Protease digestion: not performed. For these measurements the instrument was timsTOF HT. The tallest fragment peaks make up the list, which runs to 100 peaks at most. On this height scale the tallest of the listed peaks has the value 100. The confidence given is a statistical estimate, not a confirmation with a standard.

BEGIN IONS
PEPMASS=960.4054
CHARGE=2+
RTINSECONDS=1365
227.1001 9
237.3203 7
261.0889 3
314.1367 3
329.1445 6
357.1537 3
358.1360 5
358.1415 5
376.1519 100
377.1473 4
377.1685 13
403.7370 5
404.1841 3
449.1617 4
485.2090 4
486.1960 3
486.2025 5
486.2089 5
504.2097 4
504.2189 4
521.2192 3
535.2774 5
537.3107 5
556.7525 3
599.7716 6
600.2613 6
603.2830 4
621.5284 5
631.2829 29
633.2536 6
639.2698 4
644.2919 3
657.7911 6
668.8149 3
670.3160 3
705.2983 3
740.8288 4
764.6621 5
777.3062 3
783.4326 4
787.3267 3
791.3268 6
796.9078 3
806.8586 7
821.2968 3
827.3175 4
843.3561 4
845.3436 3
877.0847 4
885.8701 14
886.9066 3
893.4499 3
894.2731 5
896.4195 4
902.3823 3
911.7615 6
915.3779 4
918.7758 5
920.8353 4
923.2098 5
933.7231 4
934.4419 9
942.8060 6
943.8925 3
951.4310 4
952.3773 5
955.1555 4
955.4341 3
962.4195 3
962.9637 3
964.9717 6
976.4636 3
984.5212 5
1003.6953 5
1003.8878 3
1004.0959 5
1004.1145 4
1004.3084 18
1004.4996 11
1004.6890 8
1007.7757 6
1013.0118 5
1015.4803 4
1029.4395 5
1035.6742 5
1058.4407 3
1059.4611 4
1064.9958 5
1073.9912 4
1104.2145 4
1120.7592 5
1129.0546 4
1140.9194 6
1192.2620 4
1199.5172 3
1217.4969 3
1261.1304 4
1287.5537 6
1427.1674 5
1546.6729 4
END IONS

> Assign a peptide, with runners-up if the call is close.
1. [-17.0265]-QRFESPDSQASAEQPEM [secure]

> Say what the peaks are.
261.0889 → y2-H2O
329.1445 → int. AEQ
358.1415 → y3-H2O
376.1519 → y3
486.2025 → y4-H2O
504.2097 → y4
521.2192 → b9-NH3^2
599.7716 → b11-H2O^2
600.2613 → b11-NH3^2
603.2830 → a5
631.2829 → b5
633.2536 → y5
644.2919 → b12^2
791.3268 → y7
843.3561 → b7
845.3436 → y8-NH3
885.8701 → b16^2
1058.4407 → b9
1059.4611 → y10-H2O
1199.5172 → b11-NH3
1287.5537 → b12

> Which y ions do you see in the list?
y3, y4, y5 and y7.

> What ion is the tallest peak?
The peak at m/z 376.1519 is assigned to y3, which represents the last 3 residues (PEM), charge 1+.